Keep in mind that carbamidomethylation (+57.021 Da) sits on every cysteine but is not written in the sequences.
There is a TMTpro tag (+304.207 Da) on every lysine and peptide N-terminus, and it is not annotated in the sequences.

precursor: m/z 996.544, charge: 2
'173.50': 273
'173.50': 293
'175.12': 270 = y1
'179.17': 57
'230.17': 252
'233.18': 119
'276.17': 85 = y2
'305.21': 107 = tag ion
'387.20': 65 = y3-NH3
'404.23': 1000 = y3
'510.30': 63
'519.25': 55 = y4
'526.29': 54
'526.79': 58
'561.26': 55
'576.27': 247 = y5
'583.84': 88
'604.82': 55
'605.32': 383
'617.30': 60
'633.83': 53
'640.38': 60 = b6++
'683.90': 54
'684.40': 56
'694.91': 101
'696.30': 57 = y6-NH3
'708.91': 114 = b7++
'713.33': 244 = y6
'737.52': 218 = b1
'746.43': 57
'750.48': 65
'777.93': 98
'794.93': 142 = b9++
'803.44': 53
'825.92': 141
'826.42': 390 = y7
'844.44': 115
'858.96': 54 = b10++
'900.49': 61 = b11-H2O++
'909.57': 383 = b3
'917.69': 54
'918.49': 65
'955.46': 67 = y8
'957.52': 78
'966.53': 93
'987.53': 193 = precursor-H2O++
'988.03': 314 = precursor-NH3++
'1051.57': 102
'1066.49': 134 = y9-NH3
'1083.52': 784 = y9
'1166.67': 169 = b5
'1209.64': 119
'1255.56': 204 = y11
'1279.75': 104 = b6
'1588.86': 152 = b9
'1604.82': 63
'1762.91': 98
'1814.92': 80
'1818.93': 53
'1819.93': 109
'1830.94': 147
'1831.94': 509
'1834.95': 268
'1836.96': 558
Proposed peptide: KGDQELHGDQTR
Match confidence: 99%
Theoretical neutral mass: 1991.0681 Da
Explained intensity: 53%
Bond coverage: 10 of 11
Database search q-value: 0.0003
Protein match: Cell adhesion molecule 3 (Cadm3, Q1WIM3)
Position in protein: 165-176
Taxon: Rattus norvegicus
Stretches of unproven order: G2-D3

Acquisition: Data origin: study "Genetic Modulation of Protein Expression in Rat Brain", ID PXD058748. Species: Rattus norvegicus. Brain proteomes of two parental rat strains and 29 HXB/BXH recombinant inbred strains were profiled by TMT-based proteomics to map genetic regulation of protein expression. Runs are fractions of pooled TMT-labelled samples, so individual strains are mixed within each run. Conditions of this sample: material: whole brain. Proteolysis was carried out with trypsin. Run on Orbitrap Fusion, fragmented with HCD.